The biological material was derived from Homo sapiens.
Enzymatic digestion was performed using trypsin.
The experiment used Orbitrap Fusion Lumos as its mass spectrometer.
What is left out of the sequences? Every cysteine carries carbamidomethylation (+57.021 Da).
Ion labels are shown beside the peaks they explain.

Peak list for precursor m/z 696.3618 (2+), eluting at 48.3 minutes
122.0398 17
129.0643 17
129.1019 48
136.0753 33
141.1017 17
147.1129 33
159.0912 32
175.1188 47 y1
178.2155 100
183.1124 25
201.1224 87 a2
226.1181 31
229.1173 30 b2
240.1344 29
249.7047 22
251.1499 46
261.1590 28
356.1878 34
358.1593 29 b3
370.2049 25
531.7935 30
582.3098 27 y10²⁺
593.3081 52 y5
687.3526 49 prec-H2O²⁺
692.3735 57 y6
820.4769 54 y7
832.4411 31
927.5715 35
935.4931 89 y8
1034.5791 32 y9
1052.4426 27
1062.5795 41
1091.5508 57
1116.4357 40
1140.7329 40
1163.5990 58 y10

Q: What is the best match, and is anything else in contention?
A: EVEVDKVSMLSR
Est. probability: 99%

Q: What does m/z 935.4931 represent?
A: m/z 935.4931 is labelled y8, which refers to the last 8 residues (DKVSMLSR), charge 1+.